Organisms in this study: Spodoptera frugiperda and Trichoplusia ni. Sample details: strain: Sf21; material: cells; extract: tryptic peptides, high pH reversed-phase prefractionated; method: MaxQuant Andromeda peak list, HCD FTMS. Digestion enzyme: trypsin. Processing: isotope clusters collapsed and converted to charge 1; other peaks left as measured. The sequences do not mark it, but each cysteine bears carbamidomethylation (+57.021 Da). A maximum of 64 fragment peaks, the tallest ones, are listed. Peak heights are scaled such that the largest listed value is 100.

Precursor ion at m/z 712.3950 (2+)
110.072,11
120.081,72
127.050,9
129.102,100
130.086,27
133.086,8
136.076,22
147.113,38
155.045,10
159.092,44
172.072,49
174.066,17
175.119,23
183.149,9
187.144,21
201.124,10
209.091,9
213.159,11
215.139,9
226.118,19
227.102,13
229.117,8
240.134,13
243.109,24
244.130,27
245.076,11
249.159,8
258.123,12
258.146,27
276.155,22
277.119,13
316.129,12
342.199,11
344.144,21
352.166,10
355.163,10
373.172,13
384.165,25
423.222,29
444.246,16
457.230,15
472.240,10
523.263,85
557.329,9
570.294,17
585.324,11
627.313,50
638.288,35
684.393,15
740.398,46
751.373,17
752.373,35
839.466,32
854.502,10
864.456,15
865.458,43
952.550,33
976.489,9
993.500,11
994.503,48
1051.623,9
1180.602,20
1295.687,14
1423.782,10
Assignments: 120.08 (imm. F), 129.10 (y1-18), 130.09 (y1-17), 147.11 (y1), 226.12 (b2-18), 227.10 (b2-17), 244.13 (b2), 258.15 (y2-18), 276.16 (y2), 344.14 (int(DEV)), 352.17 (int(GFF)), 355.16 (b3-18), 373.17 (b3), 423.22 (y3), 444.25 (a4), 457.23 (int(DEVL)), 472.24 (b4), 557.33 (a5), 570.29 (y4), 585.32 (b5), 627.31 (y5), 684.39 (b6), 740.40 (y6), 839.47 (y7), 854.50 (b8), 952.55 (y8), 1051.62 (y9), 1295.69 (y11), 1423.78 (p)
Match: KDEVLVIGFFEK (prob. 99%)
PTMs: none; Formula: C68H106N14O19; Intensity explained: 50%; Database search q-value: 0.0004; Order taken from the database: none